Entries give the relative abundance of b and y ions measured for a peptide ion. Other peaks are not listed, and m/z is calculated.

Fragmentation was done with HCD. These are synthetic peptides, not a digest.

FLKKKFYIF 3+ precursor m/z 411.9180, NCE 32
166.086 999 y1+
261.160 74 b2+
279.170 14 y2+
323.226 18 b5++
389.255 16 b3+
396.760 74 b6++
478.292 197 b7++
517.350 29 b4+
534.834 67 b8++
543.839 48 y8++
645.445 48 b5+
792.513 53 b6+
955.576 44 b7+

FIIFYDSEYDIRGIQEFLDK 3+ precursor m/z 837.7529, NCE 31
147.113 106 y1+
261.160 999 b2+
262.140 149 y2+
374.244 193 b3+
375.224 92 y3+
521.312 26 b4+
522.292 110 y4+
553.304 6 y9++
609.846 110 y10++
651.335 51 y5+
667.359 11 y11++
748.891 47 y12++
779.393 41 y6+
813.412 31 y13++
856.928 235 y14++
914.442 251 y15++
949.499 29 y8+
995.973 485 y16++
1069.507 574 y17++
1105.600 26 y9+
1126.050 437 y18++
1182.592 13 y19++
1183.073 15 b19++
1218.684 71 y10+
1333.711 21 y11+
1496.774 16 y12+
1712.849 4 y14+

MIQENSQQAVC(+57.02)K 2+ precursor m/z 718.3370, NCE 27
147.113 188 y1+
245.132 449 b2+
307.143 997 y2+
373.190 422 b3+
406.212 347 y3+
477.249 406 y4+
502.233 169 b4+
596.275 667 y10++
605.308 252 y5+
616.276 91 b5+
652.817 159 y11++
703.308 61 b6+
733.366 198 y6+
820.398 501 y7+
831.367 51 b7+
934.441 767 y8+
959.425 75 b8+
1030.462 107 b9+
1063.484 999 y9+
1129.531 81 b10+
1191.542 884 y10+
1304.626 49 y11+

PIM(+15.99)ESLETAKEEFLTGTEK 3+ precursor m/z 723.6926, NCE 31
147.113 288 y1+
211.144 569 b2+
276.155 133 y2+
358.180 362 b3+
377.203 61 y3+
434.225 232 y4+
487.222 156 b4+
535.272 405 y5+
574.254 129 b5+
591.306 240 y10++
623.305 52 b11++
626.825 36 y11++
648.356 291 y6+
677.348 59 y12++
687.338 56 b6+
687.826 49 b12++
741.870 111 y13++
761.361 34 b13++
795.425 265 y7+
798.412 165 y14++
816.381 158 b7+
841.928 256 y15++
906.449 470 y16++
917.428 54 b8+
924.467 401 y8+
979.967 999 y17++
988.466 47 b9+
1036.509 344 y18++
1053.510 524 y9+
1181.605 167 y10+
1252.642 123 y11+
1353.690 132 y12+

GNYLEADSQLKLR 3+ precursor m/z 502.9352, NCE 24
172.072 172 b2+
175.119 19 y1+
265.195 2 y4++
288.203 20 y2+
329.224 3 y5++
335.135 156 b3+
372.740 61 y6++
416.298 22 y3+
430.253 59 y7++
448.219 21 b4+
465.772 313 y8++
529.382 21 y4+
530.293 999 y9++
577.262 6 b5+
586.835 685 y10++
657.441 11 y5+
668.367 436 y11++
725.388 2 y12++
744.473 26 y6+
859.500 21 y7+
930.537 35 y8+
1059.579 23 y9+

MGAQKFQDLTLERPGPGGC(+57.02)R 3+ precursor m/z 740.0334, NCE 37
175.119 162 y1+
189.069 241 b2+
260.106 171 b3+
388.165 56 b4+
428.714 83 y8++
546.245 68 y5+
549.777 60 y10++
656.843 613 y12++
700.320 317 y7+
714.357 237 y13++
778.386 453 y14++
851.920 999 y15++
856.421 55 y8+
915.968 431 y16++
979.997 67 y17++
1044.026 97 y19++

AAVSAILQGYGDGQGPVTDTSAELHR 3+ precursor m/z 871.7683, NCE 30
143.081 207 b2+
175.119 382 y1+
242.150 378 b3+
312.178 303 y2+
329.182 239 b4+
400.219 584 b5+
425.262 327 y3+
513.303 451 b6+
515.252 63 y9++
554.305 164 y4+
613.312 238 y11++
625.342 221 y5+
626.387 168 b7+
641.823 248 y12++
712.374 308 y6+
734.363 225 y14++
754.446 39 b8+
791.876 52 y15++
813.421 659 y7+
820.387 268 y16++
901.919 229 y17++
928.448 575 y8+
930.430 659 y18++
994.459 205 y19++
1029.496 999 y9+
1051.001 401 y20++
1107.543 252 y21++
1128.564 133 y10+
1143.062 110 y22++
1186.578 150 y23++
1225.617 509 y11+
1282.639 806 y12+
1467.719 269 y14+
1639.767 49 y16+

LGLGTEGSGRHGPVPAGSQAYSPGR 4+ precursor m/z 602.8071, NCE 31
165.100 76 y3++
171.113 126 b2+
175.119 54 y1+
208.616 39 y4++
232.140 29 y2+
284.197 41 b3+
290.148 66 y5++
325.666 15 y6++
329.193 472 y3+
341.218 20 b4+
389.696 21 y7++
416.225 777 y4+
440.234 18 b14+++
496.264 21 b16+++
515.271 39 b17+++
533.275 19 b11++
544.281 97 b18+++
545.767 56 y11++
546.282 37 y16+++
561.786 32 b12++
565.289 9 y17+++
571.309 20 b6+
579.289 999 y5+
586.968 37 b19+++
594.299 42 y18+++
595.302 11 y12++
610.313 22 b13++
610.647 34 b20+++
613.307 9 y19+++
628.330 7 b7+
650.326 713 y6+
656.321 19 y20+++
659.847 285 b14++
694.012 7 b22+++
708.373 15 b15++
709.010 24 y22+++
715.362 18 b8+
726.363 16 b23+++
743.892 105 b16++
745.370 16 b24+++
746.705 32 y23+++
765.712 43 y24+++
772.402 209 b17++
778.384 65 y7+
815.918 233 b18++
847.430 8 y17++
865.416 12 y8+
879.948 280 b19++
915.466 236 b20++
919.456 13 y19++
922.438 23 y9+
928.485 16 b10+
983.978 10 y20++
993.475 14 y10+
996.998 17 b21++
1065.544 15 b11+
1090.528 21 y11+
1318.686 42 b14+

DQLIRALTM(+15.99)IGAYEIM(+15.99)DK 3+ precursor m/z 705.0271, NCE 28
147.113 68 y1+
244.093 576 b2+
262.140 72 y2+
349.203 22 b6++
357.177 188 b3+
405.745 19 b7++
407.686 126 y6++
409.175 156 y3+
456.269 66 b8++
470.261 21 b4+
522.259 222 y4+
528.258 91 y9++
529.787 261 b9++
586.329 59 b10++
601.775 44 y10++
614.840 223 b11++
626.362 59 b5+
650.358 44 b12++
651.302 241 y5+
652.299 120 y11++
697.399 111 b6+
810.483 270 b7+
814.365 552 y6+
822.410 181 y14++
878.952 276 y15++
885.402 432 y7+
911.531 188 b8+
935.494 467 y16++
942.424 999 y8+
1055.508 225 y9+
1058.566 441 b9+
1171.650 58 b10+
1202.543 21 y10+
1228.672 24 b11+
1299.709 68 b12+
1303.591 19 y11+

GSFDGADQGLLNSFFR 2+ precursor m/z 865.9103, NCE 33
145.061 86 b2+
175.119 343 y1+
322.187 215 y2+
407.156 112 b4+
469.256 154 y3+
556.288 260 y4+
650.242 60 b7+
670.331 584 y5+
783.415 628 y6+
896.499 212 y7+
953.520 999 y8+
1081.579 594 y9+
1196.606 652 y10+
1267.643 178 y11+
1324.664 411 y12+
1439.691 184 y13+

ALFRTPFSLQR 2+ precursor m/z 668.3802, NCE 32
175.119 960 y1+
185.128 249 b2+
488.298 362 b4+
503.294 198 y4+
576.320 124 y9++
747.415 999 y6+
833.467 285 b7+
848.462 722 y7+
920.499 214 b8+
1033.583 398 b9+
1161.641 557 b10+

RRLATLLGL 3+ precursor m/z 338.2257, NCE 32
132.102 999 y1+
189.123 218 y2+
299.693 347 b5++
356.235 265 b6++
412.777 76 b7++
441.288 112 b8++
598.378 99 b5+
711.462 136 b6+

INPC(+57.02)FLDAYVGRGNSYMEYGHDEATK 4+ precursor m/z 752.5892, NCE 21
147.113 23 y1+
228.134 552 b2+
325.187 9 b3+
448.240 11 y4+
460.709 10 y8++
525.230 12 y9++
716.653 26 y19+++
754.996 33 y20+++
757.348 33 y7+
792.690 57 y21+++
841.713 60 y22+++
895.057 43 y23+++
920.411 25 y8+
927.407 999 y24+++
931.434 25 b8+
965.422 25 y25+++
1188.532 21 y21++
1262.066 16 y22++

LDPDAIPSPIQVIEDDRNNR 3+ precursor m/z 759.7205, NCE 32
175.119 16 y1+
229.118 20 b2+
280.157 4 y4++
403.205 4 y3+
441.198 3 b4+
512.235 73 b5+
559.306 32 y4+
625.319 42 b6+
674.333 23 y5+
734.879 41 y12++
778.395 30 y13++
789.360 5 y6+
826.921 999 y14++
883.463 73 y15++
918.982 67 y16++
976.495 37 y17++
1025.022 37 y18++
1130.555 4 y9+